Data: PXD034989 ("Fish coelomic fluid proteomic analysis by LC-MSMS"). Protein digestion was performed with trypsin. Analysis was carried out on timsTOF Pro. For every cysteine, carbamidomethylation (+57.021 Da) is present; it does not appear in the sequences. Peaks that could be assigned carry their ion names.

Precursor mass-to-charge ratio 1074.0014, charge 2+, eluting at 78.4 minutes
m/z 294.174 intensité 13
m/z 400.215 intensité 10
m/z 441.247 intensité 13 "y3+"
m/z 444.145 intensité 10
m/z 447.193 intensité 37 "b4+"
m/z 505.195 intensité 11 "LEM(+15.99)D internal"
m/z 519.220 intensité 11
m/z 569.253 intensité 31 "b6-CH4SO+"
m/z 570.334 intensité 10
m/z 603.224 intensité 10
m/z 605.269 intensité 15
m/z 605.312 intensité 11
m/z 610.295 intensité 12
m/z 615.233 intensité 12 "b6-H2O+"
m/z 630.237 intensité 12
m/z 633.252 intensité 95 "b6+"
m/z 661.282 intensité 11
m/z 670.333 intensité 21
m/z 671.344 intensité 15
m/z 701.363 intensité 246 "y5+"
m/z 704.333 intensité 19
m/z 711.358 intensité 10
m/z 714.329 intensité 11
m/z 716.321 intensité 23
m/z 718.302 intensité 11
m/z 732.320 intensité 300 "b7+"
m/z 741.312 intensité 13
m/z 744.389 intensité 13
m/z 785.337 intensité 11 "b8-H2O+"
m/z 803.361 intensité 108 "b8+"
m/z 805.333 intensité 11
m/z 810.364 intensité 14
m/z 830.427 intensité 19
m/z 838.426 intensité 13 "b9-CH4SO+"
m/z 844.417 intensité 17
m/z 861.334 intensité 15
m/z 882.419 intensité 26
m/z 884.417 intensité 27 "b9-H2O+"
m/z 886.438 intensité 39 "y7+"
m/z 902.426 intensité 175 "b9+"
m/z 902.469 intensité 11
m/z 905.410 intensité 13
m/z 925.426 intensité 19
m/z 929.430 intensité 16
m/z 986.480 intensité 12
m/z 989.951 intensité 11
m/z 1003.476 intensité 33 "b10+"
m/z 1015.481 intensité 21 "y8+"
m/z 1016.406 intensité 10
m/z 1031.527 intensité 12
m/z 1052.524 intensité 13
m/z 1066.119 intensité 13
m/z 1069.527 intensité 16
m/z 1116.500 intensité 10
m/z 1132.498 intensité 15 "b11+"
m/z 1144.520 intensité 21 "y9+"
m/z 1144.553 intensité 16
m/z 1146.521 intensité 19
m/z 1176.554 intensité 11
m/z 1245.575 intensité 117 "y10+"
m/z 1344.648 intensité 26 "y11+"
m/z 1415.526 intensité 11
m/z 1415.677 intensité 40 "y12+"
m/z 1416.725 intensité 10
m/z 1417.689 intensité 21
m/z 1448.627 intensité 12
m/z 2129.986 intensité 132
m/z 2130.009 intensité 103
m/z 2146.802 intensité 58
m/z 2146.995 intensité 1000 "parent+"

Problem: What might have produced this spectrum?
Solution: GLEM(+15.99)DAVAVTEEGQPYFFK [almost certain]

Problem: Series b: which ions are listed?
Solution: b4, b6, b7, b8, b9, b10 and b11.

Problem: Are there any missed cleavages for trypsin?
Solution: No, none.